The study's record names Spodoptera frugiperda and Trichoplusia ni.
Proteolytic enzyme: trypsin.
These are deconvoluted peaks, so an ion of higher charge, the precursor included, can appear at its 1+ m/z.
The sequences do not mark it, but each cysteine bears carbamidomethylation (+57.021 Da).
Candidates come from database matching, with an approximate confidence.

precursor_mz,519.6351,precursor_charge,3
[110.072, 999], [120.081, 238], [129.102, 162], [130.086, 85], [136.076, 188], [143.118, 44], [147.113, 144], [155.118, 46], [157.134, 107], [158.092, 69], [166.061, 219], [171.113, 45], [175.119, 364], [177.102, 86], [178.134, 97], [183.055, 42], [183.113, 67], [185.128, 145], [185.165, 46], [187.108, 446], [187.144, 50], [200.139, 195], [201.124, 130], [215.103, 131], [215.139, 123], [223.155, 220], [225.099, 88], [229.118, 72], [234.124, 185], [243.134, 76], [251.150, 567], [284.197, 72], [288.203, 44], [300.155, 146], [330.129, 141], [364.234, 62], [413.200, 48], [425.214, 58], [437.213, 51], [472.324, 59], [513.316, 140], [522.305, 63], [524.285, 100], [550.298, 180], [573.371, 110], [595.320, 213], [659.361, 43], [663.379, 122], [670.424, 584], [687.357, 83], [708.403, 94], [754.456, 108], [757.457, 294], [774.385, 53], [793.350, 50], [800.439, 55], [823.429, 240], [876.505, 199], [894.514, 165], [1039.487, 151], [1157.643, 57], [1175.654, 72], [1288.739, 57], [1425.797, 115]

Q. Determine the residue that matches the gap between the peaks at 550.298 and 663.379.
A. The observed gap, 113.081, agrees with the residue mass of leucine or isoleucine (L/I), 113.084.

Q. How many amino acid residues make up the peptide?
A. It contains 14 residues.

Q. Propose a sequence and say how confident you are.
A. LHIEGIHSPTALLR (99%)

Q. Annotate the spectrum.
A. 110.07 imm(H) | 143.12 internal GI-CO | 157.13 internal AL-CO | 158.09 y1-NH3 | 171.11 internal GI | 175.12 y1 | 185.13 internal AL | 215.14 internal IE-CO | 223.16 a2 | 225.10 internal HS | 243.13 internal IE | 251.15 b2 | 288.20 y2 | 300.16 internal IEG | 364.23 b3 | 437.21 internal HIEG | 472.32 y4 | 522.31 a5 | 550.30 b5 | 573.37 y5 | 663.38 b6 | 670.42 y6 | 757.46 y7 | 800.44 b7 | 876.51 y8-H2O | 894.51 y8 | 1175.65 y11-H2O | 1288.74 y12-H2O | 1425.80 y13-H2O

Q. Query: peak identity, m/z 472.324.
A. m/z 472.324 represents y4, namely the last 4 residues (ALLR), charge 1+.